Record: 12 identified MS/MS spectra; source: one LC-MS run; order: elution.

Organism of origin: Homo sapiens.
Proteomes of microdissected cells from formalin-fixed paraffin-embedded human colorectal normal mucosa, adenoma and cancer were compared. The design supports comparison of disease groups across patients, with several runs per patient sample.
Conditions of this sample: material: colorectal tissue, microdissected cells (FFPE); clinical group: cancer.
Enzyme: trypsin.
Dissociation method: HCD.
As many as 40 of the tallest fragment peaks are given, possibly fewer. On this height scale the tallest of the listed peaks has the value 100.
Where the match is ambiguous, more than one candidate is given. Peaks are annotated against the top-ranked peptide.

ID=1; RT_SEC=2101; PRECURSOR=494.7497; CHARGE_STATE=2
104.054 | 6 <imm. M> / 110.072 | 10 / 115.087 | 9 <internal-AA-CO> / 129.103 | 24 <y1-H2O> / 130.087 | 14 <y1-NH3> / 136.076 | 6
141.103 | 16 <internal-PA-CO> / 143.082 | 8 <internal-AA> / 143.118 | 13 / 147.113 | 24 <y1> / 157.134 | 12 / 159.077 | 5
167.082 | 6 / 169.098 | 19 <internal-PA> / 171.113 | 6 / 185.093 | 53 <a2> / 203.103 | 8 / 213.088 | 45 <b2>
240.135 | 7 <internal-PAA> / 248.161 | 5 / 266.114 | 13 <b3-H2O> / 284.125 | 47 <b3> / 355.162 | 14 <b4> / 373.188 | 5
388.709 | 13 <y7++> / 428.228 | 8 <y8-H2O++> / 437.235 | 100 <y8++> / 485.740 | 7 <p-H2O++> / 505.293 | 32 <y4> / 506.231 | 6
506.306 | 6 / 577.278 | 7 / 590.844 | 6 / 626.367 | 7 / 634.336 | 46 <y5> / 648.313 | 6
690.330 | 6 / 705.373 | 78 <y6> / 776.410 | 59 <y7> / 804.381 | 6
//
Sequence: DPAAEARMK
Match confidence: 99%

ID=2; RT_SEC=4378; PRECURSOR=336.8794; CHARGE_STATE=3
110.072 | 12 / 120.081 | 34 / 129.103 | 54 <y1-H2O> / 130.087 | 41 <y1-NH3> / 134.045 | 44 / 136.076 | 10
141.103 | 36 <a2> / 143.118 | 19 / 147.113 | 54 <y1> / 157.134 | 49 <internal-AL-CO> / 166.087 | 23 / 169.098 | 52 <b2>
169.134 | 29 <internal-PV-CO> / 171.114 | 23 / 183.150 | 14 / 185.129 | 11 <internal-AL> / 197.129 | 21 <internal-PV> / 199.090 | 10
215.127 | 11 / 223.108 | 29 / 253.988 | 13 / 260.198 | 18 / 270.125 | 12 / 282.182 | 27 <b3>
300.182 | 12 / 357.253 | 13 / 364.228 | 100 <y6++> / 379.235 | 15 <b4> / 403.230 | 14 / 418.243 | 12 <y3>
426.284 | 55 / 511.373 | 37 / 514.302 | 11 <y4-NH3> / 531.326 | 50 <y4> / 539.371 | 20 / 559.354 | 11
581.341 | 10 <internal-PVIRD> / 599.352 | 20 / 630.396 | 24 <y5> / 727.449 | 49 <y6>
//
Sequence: PALPVIRDK
Match confidence: 99%

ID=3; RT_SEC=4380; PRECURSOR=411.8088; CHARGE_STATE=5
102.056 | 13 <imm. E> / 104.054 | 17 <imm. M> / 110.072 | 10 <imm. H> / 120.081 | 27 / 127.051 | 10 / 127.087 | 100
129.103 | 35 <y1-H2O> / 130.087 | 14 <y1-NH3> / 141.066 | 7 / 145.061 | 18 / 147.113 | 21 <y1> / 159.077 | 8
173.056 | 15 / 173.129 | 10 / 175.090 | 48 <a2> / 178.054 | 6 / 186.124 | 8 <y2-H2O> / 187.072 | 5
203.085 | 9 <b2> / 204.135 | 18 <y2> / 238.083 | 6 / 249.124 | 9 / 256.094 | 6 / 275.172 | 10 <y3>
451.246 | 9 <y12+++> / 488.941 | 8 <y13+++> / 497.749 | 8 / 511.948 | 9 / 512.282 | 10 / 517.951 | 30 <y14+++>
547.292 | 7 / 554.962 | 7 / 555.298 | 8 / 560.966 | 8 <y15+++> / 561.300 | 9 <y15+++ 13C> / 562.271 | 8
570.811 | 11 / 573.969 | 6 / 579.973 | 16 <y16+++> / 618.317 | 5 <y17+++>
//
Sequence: AMN[Deamidated]GESLDGRQIRVDHAGK
Match confidence: 90%
Competing matches: AMNGESLDGRQ[Deamidated]IRVDHAGK (5%)
The peaks do not settle the modification site.

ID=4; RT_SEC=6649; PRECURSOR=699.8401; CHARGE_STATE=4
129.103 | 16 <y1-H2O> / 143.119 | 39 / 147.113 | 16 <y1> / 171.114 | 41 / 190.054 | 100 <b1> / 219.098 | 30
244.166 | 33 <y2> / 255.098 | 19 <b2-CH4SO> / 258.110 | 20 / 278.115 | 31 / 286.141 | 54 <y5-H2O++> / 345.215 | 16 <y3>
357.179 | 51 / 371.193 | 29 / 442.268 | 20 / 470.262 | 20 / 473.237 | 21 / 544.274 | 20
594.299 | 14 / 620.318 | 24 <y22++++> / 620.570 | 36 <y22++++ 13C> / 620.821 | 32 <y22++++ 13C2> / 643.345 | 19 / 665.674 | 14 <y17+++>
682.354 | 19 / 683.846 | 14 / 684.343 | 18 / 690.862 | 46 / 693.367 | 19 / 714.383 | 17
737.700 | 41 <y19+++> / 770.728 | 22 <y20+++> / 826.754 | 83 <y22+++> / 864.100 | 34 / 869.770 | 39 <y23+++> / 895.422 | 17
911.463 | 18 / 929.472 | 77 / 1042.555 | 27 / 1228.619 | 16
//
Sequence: [Acetyl]-M[Oxidation]EPAVSEPMRDQVARTHLTEDTPK
Match confidence: 85%
Competing matches: [Acetyl]-MEPAVSEPM[Oxidation]RDQVARTHLTEDTPK (5%)
The peaks do not settle the modification site.

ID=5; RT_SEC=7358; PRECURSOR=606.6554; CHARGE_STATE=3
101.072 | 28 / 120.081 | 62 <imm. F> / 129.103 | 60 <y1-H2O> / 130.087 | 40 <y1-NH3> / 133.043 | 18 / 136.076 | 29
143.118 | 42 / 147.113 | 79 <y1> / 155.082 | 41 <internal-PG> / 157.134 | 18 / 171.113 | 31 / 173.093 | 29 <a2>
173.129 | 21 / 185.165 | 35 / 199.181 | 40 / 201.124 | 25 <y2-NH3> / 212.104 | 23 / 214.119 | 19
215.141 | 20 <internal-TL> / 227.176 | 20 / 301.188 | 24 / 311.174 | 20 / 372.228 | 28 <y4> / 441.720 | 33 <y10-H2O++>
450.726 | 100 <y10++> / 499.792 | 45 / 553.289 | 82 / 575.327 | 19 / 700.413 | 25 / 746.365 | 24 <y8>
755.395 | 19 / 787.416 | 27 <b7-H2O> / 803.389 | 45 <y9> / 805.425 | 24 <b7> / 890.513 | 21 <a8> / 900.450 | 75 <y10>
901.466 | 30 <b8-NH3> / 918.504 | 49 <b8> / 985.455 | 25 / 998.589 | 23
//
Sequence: EASLRFTLPGSGTEGPAK
Match confidence: 90%

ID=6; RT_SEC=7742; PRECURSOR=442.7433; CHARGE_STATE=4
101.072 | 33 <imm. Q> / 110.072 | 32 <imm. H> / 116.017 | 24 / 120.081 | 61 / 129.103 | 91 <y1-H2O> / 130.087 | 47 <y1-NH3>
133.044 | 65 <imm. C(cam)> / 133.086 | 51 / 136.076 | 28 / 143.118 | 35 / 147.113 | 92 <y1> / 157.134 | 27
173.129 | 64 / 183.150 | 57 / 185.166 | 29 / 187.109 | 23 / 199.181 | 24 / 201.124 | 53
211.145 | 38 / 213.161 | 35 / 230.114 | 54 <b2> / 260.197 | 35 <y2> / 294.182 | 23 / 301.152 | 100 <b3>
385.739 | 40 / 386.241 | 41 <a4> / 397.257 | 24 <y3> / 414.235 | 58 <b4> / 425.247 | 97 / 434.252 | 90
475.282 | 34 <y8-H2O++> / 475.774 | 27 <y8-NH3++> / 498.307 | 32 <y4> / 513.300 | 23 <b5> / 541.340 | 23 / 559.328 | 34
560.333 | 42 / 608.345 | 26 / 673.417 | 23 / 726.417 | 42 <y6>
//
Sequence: TQAIVC[Carbamidomethyl]QQLDLTHLK
Match confidence: 99%

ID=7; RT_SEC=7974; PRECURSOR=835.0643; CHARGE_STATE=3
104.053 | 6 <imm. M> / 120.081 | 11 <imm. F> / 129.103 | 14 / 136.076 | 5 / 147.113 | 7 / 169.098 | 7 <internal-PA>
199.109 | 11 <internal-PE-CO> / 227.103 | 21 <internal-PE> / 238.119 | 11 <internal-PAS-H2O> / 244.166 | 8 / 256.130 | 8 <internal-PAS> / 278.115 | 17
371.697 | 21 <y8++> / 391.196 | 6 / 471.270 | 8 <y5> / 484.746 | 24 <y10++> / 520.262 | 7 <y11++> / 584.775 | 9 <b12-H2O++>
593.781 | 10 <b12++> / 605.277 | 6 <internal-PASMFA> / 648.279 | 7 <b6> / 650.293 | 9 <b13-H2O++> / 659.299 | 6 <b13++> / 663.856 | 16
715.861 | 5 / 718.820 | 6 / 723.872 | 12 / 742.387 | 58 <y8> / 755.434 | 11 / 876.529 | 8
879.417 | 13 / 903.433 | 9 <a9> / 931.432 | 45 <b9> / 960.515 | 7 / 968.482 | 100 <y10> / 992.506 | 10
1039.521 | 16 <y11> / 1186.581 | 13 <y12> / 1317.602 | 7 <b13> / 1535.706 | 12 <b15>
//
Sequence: SRSAMDSPVPASMFAPEPSSPGAAR
Match confidence: 90%

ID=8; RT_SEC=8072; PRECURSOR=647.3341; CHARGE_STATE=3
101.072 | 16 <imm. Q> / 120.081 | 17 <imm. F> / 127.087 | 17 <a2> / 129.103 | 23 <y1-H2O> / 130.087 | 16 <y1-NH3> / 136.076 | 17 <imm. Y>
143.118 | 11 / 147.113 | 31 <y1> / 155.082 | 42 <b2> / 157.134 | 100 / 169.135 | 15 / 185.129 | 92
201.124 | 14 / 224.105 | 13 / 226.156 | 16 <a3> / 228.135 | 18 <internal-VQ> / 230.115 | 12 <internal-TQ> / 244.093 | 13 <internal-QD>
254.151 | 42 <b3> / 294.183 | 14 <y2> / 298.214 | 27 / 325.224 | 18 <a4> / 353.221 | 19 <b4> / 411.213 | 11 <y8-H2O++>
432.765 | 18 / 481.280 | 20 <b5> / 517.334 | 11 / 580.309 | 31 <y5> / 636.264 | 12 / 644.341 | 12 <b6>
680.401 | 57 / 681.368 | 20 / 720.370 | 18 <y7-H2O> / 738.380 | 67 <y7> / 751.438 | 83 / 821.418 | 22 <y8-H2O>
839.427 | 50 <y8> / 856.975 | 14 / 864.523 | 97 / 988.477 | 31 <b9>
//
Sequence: GPVVQYTQDLTGTGTQFK
Match confidence: 99%

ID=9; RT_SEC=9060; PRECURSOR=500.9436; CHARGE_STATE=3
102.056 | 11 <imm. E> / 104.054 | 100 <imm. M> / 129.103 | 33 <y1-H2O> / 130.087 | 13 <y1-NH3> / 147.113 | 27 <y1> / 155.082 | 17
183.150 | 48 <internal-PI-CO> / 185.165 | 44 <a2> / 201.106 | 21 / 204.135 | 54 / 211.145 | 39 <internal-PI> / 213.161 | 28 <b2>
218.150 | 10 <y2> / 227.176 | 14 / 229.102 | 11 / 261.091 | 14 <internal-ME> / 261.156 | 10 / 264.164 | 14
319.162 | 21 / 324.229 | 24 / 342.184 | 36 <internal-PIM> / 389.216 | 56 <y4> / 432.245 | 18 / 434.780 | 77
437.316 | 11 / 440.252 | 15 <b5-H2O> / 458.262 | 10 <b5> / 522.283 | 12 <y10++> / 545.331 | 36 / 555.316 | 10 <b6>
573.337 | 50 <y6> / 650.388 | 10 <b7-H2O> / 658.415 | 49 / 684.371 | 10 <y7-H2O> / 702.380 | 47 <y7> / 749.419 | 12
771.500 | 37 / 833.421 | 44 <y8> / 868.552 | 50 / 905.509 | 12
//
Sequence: VLASSPIMEAIGNAK
Match confidence: 99%

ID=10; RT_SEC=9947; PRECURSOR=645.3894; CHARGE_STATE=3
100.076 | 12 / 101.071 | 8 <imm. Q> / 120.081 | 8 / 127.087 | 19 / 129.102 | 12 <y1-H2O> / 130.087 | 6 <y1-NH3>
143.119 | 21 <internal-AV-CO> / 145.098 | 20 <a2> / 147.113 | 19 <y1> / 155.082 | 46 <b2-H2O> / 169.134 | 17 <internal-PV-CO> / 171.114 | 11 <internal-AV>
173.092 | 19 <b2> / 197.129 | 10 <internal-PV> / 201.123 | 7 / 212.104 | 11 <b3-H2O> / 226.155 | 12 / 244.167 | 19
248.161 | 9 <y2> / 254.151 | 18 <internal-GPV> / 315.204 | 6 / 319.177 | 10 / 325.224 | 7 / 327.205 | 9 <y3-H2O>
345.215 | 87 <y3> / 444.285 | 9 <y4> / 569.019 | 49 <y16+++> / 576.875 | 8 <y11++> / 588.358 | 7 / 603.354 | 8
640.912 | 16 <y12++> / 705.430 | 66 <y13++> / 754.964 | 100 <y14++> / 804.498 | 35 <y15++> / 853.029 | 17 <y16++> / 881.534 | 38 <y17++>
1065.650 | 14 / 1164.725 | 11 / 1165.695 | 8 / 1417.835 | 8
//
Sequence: ATGPVVEQAVRGLVLVPTK
Match confidence: 99%

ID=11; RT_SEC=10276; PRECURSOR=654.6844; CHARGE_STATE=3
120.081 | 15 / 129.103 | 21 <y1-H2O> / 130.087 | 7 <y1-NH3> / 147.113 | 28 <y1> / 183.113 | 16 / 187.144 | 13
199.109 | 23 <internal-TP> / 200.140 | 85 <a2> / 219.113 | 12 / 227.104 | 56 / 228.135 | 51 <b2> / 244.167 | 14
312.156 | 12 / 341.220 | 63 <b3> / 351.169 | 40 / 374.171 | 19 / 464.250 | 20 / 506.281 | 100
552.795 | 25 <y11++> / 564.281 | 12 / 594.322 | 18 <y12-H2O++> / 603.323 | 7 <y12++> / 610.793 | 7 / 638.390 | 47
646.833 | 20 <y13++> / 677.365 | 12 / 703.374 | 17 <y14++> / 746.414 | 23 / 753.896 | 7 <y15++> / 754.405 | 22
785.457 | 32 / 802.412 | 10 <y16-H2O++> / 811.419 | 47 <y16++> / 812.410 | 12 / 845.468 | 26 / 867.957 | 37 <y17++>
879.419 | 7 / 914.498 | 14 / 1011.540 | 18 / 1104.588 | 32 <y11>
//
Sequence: NLIDTLSTPLTGRMAGSSK
Match confidence: 90%

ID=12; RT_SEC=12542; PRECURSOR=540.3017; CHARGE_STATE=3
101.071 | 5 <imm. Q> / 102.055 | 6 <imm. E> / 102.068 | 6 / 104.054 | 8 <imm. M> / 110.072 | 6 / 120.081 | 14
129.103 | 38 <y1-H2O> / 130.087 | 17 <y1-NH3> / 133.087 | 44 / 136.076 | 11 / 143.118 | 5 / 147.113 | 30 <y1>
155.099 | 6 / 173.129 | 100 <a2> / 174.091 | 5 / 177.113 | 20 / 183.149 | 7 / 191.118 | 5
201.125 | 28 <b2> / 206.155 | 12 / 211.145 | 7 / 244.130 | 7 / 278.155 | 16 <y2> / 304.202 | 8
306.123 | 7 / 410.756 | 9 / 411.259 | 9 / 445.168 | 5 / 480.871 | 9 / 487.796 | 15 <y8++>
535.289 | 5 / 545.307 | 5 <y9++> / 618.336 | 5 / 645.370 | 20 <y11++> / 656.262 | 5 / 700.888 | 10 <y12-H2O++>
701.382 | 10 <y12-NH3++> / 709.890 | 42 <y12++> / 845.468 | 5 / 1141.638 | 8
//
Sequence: SLESIN[Deamidated]SRLQLVMK
Match confidence: 85%
Competing matches: other (15%)